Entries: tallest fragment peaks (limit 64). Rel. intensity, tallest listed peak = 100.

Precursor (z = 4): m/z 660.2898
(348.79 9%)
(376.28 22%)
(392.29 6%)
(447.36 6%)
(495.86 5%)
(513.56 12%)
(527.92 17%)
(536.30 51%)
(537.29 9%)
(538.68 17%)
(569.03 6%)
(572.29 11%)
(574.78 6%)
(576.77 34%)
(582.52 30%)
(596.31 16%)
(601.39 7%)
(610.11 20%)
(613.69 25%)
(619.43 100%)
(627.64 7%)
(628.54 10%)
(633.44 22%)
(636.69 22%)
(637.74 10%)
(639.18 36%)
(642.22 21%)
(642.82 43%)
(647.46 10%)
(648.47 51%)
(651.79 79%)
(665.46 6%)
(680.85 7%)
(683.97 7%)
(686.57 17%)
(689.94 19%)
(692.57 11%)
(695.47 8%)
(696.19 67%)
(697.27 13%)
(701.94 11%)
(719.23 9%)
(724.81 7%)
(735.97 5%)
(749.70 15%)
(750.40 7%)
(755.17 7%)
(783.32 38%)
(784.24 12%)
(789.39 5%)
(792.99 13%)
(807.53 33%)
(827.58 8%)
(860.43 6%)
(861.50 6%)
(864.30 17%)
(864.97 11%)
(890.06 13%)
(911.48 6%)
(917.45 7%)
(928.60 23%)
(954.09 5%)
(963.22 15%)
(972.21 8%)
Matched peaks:
m/z 348.79: y3++
m/z 376.28: y1
m/z 392.29: y4++
m/z 527.92: b8++
m/z 536.30: y2
m/z 537.29: y2 iso1
m/z 572.29: b3
m/z 576.77: b13+++
m/z 601.39: b9++
m/z 619.43: b14+++
m/z 639.18: y8++
m/z 648.47: b15+++
m/z 689.94: y15+++
m/z 696.19: y3
m/z 697.27: y3 iso1
m/z 701.94: b16+++
m/z 719.23: y9++
m/z 783.32: y4
m/z 784.24: y4 iso1
m/z 789.39: b5
m/z 792.99: y10++
m/z 807.53: b12++
m/z 860.43: b6
m/z 864.30: b13++
m/z 890.06: y12++
m/z 911.48: y5
m/z 917.45: b7
m/z 928.60: b14++
m/z 954.09: y14++
m/z 972.21: b15++
Best hit: (+229.16)-NVEC(+57.02)GAGHFC(+57.02)HDNQSC(+57.02)C(+57.02)K(+229.16), probability 0.99
Mods: a TMT 6/10/11-plex tag on the N-terminus, carbamidomethylation on C4, carbamidomethylation on C10, carbamidomethylation on C16, carbamidomethylation on C17 and a TMT 6/10/11-plex tag on K18
Molecular formula: C100[13C]8H166N32[15N]2O35S4
Precursor mass error: -1.7 ppm
Intensity explained: 57%
Bond coverage: 14 of 17
Specificity: one end was not made by the enzyme
Order not fixed by the main ion series: N1-E3, H11-D12

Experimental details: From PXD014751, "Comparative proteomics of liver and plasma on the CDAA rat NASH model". The sample material stems from Rattus norvegicus. Conditions of this sample: strain: Han Wistar (RjHan:WI); time: 12 weeks on diet; diet: CDAA and CSAA animals mixed in one TMT plex. Proteolytic enzyme: trypsin. Instrument: Orbitrap Fusion Lumos, CID. Fragment tolerance: 0.5 m/z.